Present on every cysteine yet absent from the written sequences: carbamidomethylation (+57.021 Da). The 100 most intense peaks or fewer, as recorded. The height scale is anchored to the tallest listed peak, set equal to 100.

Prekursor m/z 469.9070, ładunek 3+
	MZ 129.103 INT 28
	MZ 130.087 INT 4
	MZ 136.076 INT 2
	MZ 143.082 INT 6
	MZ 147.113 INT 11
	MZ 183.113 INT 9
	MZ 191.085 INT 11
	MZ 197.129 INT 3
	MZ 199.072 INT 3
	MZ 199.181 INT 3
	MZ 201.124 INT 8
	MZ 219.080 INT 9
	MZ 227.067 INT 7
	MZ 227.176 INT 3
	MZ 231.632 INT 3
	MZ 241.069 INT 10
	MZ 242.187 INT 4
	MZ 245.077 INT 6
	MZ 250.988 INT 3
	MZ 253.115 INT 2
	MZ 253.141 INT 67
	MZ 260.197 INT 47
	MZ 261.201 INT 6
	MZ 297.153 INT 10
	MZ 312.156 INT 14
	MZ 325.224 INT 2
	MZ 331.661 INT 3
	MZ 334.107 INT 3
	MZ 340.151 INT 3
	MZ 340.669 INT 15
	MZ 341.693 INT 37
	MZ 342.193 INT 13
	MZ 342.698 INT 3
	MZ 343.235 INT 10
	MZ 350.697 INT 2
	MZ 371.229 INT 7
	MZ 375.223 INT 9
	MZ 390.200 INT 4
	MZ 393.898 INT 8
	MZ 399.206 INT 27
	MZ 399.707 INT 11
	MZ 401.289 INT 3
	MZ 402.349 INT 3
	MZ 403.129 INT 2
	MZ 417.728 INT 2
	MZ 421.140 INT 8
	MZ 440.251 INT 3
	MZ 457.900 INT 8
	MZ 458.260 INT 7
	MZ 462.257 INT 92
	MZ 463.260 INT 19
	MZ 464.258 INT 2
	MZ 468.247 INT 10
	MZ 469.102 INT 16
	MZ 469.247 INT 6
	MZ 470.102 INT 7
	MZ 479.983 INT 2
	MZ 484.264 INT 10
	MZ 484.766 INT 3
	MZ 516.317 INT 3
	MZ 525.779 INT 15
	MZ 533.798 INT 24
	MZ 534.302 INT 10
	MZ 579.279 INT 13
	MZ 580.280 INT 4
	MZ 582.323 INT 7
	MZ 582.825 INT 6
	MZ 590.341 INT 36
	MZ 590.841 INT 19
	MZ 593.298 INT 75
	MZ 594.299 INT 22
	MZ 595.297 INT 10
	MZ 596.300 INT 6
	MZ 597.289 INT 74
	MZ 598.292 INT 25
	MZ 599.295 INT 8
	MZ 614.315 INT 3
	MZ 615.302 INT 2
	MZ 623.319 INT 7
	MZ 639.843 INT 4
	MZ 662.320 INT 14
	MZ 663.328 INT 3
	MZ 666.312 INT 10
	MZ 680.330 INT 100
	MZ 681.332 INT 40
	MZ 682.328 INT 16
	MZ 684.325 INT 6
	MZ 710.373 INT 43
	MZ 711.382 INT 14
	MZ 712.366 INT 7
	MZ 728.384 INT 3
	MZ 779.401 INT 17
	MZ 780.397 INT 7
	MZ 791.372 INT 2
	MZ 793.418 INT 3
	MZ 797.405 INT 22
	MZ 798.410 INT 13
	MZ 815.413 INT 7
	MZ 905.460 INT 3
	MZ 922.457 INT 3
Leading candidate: EDIKEISMSDLK
Confidence: 0.99
Not ruled out: none in contention
Elemental formula: C59H102N14O23S
Monoisotopic mass: 1406.6963 Da
Precursor mass error: +2.0 ppm
Peaks accounted for: 147.113 -> y1 | 260.197 -> y2 | 375.223 -> y3 | 462.257 -> y4 | 231.632 -> y4(2+) | 593.298 -> y5 | 297.153 -> y5(2+) | 680.330 -> y6 | 340.669 -> y6(2+) | 793.418 -> y7 | 922.457 -> y8 | 525.779 -> y9(2+) | 582.323 -> y10(2+) | 639.843 -> y11(2+) | 245.077 -> b2 | 615.302 -> b5 | 728.384 -> b6 | 815.413 -> b7 | 129.103 -> y1-H2O | 130.087 -> y1-NH3 | 242.187 -> y2-H2O | 662.320 -> y6-H2O | 331.661 -> y6-H2O(2+) | 227.067 -> b2-H2O | 340.151 -> b3-H2O | 468.247 -> b4-H2O | 597.289 -> b5-H2O | 710.373 -> b6-H2O | 797.405 -> b7-H2O | 399.206 -> b7-H2O(2+) | 183.113 -> int(IS-H2O) | 191.085 -> int(SM-CO) | 201.124 -> int(IS) | 219.080 -> int(SM) | 334.107 -> int(MSD) | 371.229 -> int(IKE) | 421.140 -> int(SMSD) | 458.260 -> int(KEIS) | 261.201 -> y2 13C | 399.707 -> b7-H2O(2+) 13C | 463.260 -> y4 13C | 469.247 -> b4-H2O 13C | 582.825 -> y10(2+) 13C | 594.299 -> y5 13C | 595.297 -> y5 13C2 | 596.300 -> y5 13C3 | 598.292 -> b5-H2O 13C | 599.295 -> b5-H2O 13C2 | 663.328 -> y6-H2O 13C | 681.332 -> y6 13C | 711.382 -> b6-H2O 13C | 798.410 -> b7-H2O 13C

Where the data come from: Source species: Homo sapiens. The proteins were cleaved with trypsin. The fragments were produced by HCD.